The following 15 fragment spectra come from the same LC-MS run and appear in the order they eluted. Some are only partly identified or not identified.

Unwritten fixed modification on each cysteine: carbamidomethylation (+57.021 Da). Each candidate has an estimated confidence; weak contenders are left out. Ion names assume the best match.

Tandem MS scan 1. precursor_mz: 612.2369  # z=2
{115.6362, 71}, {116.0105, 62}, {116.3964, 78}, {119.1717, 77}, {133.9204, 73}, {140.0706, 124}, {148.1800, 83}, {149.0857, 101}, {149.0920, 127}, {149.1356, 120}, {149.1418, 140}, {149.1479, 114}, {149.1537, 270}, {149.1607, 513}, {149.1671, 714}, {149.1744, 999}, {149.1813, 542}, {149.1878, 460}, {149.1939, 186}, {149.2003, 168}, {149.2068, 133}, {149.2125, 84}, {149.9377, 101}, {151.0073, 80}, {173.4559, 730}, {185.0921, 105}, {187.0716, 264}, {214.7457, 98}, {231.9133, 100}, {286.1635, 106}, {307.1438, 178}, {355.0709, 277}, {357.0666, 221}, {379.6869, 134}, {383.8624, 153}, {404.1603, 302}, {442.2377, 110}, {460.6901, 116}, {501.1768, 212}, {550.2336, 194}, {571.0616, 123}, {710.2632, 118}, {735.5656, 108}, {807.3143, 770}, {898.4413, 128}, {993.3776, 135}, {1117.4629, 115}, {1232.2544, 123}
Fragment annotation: 307.14 = y2, 404.16 = y6^2, 550.23 = y4, 710.26 = y5, 807.31 = y6, 993.38 = y8
Possible peptides:
1. ETGEPCNECK (prob. 90%)
Calculated monoisotopic mass: 1222.4594 Da; Mass error: -0.2 ppm; Matched intensity: 16%; Organism: Fusobacterium nucleatum

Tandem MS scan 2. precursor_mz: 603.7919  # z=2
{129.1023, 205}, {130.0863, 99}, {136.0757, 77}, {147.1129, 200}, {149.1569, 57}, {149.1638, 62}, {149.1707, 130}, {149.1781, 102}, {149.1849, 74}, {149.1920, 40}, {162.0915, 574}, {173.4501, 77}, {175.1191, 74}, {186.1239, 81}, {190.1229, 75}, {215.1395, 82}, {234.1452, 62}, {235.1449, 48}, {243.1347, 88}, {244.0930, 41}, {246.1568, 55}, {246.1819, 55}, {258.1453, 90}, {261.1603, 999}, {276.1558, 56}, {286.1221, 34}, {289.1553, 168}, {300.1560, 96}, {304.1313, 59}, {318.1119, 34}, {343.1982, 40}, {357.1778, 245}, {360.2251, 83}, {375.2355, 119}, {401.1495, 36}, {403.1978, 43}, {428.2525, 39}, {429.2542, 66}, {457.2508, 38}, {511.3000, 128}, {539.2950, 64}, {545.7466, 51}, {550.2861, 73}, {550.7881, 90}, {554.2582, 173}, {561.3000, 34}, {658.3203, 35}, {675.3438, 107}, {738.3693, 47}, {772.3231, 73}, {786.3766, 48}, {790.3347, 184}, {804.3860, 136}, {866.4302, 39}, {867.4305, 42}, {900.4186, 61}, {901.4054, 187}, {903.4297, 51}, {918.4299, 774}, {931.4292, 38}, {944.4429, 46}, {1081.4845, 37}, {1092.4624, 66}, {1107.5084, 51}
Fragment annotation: none
Possible peptides: unknown

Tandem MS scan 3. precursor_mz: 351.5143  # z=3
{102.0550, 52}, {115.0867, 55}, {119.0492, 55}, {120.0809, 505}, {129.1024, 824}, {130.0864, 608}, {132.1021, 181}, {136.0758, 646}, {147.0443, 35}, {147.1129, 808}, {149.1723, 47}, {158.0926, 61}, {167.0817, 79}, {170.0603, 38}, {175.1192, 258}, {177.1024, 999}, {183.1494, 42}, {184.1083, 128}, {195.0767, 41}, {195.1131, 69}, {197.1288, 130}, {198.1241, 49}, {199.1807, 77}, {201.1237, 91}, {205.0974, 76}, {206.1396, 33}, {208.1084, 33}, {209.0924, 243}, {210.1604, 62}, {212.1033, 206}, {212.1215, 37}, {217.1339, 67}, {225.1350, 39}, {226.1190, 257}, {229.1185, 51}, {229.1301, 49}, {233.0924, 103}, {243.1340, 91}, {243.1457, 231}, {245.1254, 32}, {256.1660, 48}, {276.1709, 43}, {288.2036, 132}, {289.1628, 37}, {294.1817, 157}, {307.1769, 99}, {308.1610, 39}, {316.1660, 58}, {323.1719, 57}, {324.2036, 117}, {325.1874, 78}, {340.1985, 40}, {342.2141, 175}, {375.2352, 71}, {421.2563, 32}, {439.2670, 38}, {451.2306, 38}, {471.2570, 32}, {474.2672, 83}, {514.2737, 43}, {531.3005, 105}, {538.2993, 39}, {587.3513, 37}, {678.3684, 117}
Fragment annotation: 120.08 = imm(F), 129.10 = y1-18, 130.09 = y1-17, 136.08 = imm(Y), 147.11 = y1, 184.11 = a2, 195.08 = b2-17, 212.10 = b2, 243.15 = y2-18, 514.27 = y4-17, 531.30 = y4, 678.37 = y5
Possible peptides:
1. PNYFRNNK (prob. 75%)

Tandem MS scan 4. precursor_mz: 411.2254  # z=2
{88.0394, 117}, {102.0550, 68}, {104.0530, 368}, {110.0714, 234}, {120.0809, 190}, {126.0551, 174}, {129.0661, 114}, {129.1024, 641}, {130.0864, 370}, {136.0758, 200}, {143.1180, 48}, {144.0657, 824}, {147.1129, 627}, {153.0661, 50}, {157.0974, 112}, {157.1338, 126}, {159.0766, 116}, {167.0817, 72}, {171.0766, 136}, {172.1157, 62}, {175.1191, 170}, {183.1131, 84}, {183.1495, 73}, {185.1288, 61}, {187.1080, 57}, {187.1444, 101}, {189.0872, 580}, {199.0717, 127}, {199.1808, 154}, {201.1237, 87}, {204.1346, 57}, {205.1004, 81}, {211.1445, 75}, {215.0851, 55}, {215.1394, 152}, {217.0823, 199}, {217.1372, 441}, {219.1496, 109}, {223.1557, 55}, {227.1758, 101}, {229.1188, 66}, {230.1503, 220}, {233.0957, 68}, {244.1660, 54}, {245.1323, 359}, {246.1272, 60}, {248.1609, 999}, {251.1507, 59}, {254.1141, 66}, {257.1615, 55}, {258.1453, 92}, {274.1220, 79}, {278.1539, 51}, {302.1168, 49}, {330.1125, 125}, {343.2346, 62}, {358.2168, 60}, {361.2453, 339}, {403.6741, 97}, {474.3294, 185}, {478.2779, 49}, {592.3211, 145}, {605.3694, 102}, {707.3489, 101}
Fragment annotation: 88.04 = a1, 104.05 = imm(M), 129.10 = y1-18, 130.09 = y1-17, 147.11 = y1, 187.14 = internal IT-28, 189.09 = a2, 199.07 = b2-18, 199.18 = internal II-28, 205.10 = internal TM-28, 215.09 = internal TM-18, 215.14 = internal IT, 217.08 = b2, 217.14 = internal MI-28, 227.18 = internal II, 230.15 = y2-18, 233.10 = internal TM, 245.13 = internal MI, 248.16 = y2, 330.11 = b3-18, 343.23 = y3-18, 358.22 = internal MII, 361.25 = y3, 474.33 = y4, 605.37 = y5
Possible peptides:
1. DTMIITK (prob. 90%)
Calculated monoisotopic mass: 820.4364 Da; Mass error: -0.2 ppm; Matched intensity: 60%; Organism: Fusobacterium nucleatum

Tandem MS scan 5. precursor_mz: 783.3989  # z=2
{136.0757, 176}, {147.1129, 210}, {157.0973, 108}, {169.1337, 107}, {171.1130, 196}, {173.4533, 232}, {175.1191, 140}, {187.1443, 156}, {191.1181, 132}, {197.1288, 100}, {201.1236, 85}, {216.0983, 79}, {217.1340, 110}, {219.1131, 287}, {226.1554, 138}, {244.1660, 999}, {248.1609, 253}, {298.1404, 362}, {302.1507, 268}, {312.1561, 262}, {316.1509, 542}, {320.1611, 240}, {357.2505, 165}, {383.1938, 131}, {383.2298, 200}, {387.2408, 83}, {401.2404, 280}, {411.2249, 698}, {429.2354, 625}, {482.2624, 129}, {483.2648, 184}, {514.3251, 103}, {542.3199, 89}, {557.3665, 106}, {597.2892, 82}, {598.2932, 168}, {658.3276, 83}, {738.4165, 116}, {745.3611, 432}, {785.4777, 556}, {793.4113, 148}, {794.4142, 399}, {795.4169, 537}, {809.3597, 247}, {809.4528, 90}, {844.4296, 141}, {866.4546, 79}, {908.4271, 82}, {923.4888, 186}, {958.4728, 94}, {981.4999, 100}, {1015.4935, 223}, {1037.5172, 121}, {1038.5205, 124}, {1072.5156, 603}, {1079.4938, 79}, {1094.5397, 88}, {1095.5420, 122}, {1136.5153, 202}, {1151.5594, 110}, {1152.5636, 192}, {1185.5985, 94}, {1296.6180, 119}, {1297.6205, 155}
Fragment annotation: none
Possible peptides: unknown
A peptide near this m/z would explain some peaks: LGVGSGGGGGAPVDAYTK (2+), giving 147.11 = y1, 171.11 = b2, 248.16 = y2, 411.22 = y3, 482.26 = y4, 597.29 = y5, 793.41 = y7, 1152.56 = b15

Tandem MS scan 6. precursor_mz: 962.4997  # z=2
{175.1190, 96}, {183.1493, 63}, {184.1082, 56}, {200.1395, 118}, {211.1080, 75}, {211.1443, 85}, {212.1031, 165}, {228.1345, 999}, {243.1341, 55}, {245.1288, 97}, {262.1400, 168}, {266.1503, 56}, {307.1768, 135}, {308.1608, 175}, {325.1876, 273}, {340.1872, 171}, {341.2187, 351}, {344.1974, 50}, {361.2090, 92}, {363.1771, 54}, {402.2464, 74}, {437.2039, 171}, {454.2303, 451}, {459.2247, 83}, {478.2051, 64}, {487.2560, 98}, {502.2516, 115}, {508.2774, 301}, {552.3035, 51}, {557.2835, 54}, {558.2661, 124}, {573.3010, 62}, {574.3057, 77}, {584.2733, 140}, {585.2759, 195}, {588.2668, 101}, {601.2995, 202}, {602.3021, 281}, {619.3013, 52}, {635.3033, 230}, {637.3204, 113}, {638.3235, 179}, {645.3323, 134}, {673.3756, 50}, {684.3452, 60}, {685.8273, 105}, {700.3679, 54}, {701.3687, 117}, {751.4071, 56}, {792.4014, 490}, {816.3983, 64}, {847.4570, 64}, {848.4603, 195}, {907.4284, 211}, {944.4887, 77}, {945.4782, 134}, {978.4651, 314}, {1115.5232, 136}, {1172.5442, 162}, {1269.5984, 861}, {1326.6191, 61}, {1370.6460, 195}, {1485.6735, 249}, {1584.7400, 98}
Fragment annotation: none
Possible peptides: not identified

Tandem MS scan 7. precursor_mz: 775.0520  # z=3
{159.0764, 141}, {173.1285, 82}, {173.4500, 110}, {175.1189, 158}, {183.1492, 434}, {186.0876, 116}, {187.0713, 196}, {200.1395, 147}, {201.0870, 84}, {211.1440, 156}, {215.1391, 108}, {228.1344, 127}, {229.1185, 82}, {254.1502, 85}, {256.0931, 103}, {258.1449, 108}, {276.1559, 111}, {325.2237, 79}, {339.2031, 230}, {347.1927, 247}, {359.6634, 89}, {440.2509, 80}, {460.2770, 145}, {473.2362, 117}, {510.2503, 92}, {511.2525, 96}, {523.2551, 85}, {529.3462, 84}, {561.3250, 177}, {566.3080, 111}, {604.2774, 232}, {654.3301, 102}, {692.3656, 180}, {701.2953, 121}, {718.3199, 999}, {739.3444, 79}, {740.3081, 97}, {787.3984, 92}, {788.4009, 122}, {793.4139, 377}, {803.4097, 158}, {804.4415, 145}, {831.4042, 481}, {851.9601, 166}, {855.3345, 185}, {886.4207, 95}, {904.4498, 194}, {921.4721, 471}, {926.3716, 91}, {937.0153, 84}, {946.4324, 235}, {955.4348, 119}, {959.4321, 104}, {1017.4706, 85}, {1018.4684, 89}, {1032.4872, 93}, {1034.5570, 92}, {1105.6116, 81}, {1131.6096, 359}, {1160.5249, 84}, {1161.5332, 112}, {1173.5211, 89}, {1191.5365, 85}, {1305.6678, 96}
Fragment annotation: 258.14 = y2-18, 276.16 = y2, 339.20 = internal PIQ, 347.19 = y3, 440.25 = internal PIQT, 460.28 = y4, 561.33 = y5, 566.31 = y10^2, 692.37 = y6, 793.41 = y7, 904.45 = y8-17, 921.47 = y8, 1018.47 = b10, 1034.56 = y9, 1131.61 = y10, 1305.67 = y12
Possible peptides:
1. DGKGTM[Oxidation]NINASSPIQTMTIAEK (prob. 90%)
Calculated monoisotopic mass: 2322.1195 Da; Mass error: +6.3 ppm; Matched intensity: 30%; Organism: Fusobacterium nucleatum

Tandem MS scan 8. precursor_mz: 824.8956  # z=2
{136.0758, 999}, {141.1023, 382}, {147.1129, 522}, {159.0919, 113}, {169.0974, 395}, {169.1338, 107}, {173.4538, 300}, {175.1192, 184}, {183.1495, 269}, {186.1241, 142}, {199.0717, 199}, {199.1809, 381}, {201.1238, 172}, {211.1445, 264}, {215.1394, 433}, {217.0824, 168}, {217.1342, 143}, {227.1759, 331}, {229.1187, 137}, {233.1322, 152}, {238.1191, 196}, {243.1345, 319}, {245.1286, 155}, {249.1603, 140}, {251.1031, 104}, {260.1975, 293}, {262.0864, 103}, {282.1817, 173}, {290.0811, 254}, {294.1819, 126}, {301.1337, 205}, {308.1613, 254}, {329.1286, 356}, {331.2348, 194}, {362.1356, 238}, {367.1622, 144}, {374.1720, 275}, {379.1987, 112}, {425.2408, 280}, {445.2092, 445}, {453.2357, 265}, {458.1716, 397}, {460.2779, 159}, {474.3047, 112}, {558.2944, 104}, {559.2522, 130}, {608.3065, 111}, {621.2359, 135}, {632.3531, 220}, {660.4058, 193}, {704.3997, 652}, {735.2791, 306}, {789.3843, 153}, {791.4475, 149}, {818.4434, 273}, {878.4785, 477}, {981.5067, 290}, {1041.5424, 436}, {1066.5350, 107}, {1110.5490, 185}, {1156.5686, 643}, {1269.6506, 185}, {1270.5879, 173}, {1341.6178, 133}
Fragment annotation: 136.08 = imm(Y), 175.12 = y1, 199.07 = b2-18, 217.08 = b2, 362.14 = b3-18, 474.30 = y4, 660.41 = y6, 791.45 = y7, 878.48 = y8, 1041.54 = y9, 1156.57 = y10, 1269.65 = y11
Possible peptides:
1. ESYLDYSMSVIVSR (prob. 99%)
Calculated monoisotopic mass: 1647.7814 Da; Mass error: -2.9 ppm; Matched intensity: 25%; Organism: Fusobacterium nucleatum

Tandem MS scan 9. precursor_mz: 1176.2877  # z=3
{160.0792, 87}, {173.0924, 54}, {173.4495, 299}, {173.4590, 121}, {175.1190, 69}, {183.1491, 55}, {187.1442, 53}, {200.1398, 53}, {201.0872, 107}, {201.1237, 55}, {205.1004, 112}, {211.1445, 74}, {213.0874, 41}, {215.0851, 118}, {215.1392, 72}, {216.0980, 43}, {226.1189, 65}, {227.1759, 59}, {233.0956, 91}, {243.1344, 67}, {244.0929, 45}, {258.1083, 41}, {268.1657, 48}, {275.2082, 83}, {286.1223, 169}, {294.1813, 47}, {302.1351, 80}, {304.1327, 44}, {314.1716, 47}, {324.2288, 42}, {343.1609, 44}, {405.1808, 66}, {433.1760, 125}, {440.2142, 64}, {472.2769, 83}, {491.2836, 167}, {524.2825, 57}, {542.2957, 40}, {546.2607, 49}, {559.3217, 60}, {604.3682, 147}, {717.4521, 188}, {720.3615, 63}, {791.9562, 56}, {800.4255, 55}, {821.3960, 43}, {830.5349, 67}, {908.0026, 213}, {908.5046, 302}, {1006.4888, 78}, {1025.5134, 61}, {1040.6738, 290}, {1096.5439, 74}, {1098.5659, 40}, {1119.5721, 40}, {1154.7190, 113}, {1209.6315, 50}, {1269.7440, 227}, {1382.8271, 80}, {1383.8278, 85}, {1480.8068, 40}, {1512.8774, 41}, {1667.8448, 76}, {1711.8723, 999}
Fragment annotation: none
Possible peptides: no confident match

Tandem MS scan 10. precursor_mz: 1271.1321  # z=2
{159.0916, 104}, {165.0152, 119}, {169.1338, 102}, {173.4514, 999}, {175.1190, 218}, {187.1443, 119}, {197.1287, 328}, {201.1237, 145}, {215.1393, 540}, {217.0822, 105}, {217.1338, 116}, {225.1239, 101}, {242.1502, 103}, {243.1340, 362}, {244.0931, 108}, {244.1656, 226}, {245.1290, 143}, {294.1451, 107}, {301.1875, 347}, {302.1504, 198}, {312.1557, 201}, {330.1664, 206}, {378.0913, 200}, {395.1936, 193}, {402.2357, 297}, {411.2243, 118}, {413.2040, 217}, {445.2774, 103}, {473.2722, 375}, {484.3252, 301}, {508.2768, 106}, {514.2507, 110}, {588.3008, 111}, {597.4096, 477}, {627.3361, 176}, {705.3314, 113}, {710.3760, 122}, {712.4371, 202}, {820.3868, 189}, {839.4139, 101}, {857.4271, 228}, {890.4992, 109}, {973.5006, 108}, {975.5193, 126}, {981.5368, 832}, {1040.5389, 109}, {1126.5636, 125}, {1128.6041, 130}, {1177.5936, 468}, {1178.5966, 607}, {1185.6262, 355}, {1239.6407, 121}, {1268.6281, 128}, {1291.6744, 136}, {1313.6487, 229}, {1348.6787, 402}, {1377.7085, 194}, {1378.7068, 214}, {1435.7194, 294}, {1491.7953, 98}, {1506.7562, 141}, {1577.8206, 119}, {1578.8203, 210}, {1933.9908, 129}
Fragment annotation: none
Possible peptides: no reliable match

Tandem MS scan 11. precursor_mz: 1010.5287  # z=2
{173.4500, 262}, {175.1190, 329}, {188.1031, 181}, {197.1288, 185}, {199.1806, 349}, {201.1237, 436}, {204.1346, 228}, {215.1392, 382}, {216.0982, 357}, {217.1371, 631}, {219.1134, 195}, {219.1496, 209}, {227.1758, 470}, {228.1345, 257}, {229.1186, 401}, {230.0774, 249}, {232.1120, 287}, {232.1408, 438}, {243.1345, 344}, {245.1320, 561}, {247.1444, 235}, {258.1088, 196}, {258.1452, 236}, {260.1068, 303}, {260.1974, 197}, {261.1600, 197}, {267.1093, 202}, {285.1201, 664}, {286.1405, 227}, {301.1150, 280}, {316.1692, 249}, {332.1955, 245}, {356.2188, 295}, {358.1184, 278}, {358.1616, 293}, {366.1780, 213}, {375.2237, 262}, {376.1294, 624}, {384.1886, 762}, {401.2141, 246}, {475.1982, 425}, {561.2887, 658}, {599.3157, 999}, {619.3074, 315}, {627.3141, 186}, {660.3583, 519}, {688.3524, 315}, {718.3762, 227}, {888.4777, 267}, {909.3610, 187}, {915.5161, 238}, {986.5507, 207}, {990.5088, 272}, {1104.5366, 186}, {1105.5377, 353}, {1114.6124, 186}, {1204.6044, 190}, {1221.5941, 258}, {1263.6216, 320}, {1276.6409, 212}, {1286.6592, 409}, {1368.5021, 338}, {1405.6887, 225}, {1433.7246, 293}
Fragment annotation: none
Possible peptides: no peptide assigned
A peptide near this m/z would explain some peaks: NTCVLFGDGAAAAIVGEVEK (2+), giving 216.10 = b2, 375.22 = y3, 376.13 = b3, 475.20 = b4, 561.29 = y5, 660.36 = y6, 915.52 = y9, 986.55 = y10, 1114.61 = y12, 1286.66 = y14, 1433.72 = y15

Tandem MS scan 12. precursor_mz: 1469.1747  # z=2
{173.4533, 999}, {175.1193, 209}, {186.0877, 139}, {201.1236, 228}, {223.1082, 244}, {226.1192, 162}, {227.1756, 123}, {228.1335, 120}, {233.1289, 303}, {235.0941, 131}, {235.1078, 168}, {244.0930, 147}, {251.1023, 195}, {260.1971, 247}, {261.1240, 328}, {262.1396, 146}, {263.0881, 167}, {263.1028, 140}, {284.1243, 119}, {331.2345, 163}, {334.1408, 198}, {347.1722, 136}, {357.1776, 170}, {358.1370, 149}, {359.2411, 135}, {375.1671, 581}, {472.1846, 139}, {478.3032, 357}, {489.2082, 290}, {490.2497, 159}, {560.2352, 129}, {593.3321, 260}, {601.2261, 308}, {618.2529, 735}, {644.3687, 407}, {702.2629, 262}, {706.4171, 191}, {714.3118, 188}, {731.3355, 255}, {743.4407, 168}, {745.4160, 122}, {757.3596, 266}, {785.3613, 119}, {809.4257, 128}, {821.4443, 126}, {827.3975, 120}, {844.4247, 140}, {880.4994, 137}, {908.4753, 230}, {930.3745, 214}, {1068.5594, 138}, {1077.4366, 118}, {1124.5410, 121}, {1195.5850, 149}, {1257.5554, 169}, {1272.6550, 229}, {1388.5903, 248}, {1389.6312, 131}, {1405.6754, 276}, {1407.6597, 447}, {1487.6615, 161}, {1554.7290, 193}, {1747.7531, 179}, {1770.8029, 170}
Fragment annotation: none
Possible peptides: no peptide assigned
A peptide near this m/z would explain some peaks: SYAPYNNELLSEFPDASESDIDFAIK (2+), giving 251.10 = b2, 260.20 = y2, 331.23 = y3, 478.30 = y4, 593.33 = y5, 706.42 = y6, 821.44 = y7, 908.48 = y8, 1124.54 = y10, 1195.59 = y11, 1407.66 = y13, 1554.73 = y14, 1770.80 = y16

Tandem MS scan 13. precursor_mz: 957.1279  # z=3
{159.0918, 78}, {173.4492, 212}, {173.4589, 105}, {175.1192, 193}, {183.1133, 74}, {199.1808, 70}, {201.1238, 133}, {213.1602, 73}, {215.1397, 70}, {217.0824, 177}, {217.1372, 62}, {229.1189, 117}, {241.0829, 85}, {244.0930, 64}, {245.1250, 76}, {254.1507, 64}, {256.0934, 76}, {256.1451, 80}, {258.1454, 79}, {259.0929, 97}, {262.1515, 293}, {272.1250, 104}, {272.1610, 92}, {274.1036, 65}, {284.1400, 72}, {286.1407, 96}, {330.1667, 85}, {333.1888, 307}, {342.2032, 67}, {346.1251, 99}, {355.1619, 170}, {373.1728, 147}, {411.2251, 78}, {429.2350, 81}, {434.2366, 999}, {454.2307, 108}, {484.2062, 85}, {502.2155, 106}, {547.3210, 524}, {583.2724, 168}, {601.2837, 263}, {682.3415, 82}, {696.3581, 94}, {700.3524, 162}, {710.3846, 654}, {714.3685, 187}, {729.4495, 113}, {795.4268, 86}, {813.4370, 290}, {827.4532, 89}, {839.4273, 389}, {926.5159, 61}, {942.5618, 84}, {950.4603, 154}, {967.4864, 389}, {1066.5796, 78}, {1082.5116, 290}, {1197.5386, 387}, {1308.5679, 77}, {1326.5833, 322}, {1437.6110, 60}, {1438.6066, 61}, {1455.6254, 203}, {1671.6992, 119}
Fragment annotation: none
Possible peptides: no peptide assigned
A peptide near this m/z would explain some peaks: VGDTVEVLITGLSEEEDDQEYITASR (3+), giving 175.12 = y1, 262.15 = y2, 272.13 = b3, 333.19 = y3, 373.17 = b4, 434.24 = y4, 547.32 = y5, 601.28 = b6, 700.35 = b7, 710.38 = y6, 813.44 = b8, 839.43 = y7, 926.52 = b9, 967.49 = y8, 1082.51 = y9, 1197.54 = y10, 1326.58 = y11, 1455.63 = y12, 1671.70 = y14

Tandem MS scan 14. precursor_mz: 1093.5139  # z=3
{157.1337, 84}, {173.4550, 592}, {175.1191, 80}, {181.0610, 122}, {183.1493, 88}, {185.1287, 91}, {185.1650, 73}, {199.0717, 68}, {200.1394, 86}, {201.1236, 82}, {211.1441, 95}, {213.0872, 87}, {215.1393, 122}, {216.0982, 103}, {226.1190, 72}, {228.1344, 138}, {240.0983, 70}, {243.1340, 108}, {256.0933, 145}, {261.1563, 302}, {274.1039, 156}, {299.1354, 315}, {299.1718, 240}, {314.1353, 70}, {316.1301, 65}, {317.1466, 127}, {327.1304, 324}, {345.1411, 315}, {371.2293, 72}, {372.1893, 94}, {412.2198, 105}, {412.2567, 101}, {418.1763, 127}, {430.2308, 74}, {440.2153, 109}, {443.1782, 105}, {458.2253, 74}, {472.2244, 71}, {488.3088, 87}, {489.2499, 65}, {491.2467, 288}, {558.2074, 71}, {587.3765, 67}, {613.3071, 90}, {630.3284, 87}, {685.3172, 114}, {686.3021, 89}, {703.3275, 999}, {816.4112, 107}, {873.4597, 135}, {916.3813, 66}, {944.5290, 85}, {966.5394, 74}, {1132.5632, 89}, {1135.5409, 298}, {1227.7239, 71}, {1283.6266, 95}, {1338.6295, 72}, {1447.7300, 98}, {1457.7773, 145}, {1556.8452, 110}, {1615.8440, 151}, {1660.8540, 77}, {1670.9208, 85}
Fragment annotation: 199.07 = b2-18, 216.10 = internal SGA, 256.09 = b3-18, 261.16 = y2, 274.10 = b3, 314.14 = internal PDT, 317.15 = a4, 327.13 = b4-18, 345.14 = b4, 372.19 = y3-18, 430.23 = a5, 440.22 = b5-18, 443.18 = internal PDTE, 458.23 = b5, 491.25 = y4, 685.32 = y6-18, 686.30 = y6-17, 703.33 = y6, 816.41 = y7
Possible peptides:
1. ESGAIEQDADIVAFLYREEYYIPDTENK (prob. 90%)
Calculated monoisotopic mass: 3277.5303 Da; Mass error: -3.2 ppm; Matched intensity: 41%; Organism: Fusobacterium nucleatum

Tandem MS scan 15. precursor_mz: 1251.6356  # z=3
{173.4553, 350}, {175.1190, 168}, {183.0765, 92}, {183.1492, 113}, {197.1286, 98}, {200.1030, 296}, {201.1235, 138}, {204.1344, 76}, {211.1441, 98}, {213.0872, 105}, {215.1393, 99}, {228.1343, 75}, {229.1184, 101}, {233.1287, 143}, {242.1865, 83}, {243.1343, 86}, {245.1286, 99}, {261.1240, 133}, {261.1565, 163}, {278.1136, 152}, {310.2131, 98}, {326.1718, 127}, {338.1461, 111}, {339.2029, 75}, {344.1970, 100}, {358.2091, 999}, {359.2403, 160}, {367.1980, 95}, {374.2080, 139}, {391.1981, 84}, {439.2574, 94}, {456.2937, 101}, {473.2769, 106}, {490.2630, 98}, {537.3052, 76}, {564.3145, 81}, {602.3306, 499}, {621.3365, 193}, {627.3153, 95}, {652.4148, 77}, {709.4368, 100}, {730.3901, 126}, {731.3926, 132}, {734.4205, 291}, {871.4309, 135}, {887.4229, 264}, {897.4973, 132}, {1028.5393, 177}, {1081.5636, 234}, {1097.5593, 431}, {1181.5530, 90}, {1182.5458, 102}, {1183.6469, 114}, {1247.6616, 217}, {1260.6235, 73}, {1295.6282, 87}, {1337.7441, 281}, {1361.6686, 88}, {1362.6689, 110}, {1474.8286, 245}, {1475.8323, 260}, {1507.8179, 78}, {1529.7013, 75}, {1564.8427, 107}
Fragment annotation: none
Possible peptides: unidentified

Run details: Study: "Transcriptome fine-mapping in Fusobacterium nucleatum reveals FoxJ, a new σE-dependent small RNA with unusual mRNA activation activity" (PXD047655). The specimen is from Fusobacterium nucleatum subsp. nucleatum ATCC 23726. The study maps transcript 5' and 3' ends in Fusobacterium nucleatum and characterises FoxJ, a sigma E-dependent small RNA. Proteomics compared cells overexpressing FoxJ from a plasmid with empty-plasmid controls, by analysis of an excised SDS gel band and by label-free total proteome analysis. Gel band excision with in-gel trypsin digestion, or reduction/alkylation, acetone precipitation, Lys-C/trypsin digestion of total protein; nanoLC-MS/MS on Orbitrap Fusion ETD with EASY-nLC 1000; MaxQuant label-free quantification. The sample: strain: ATCC 23726; material: cells; genome: NZ_CP028109.1. Protease for the digest: trypsin. For these measurements the instrument was Orbitrap Fusion and fragmentation was done by HCD.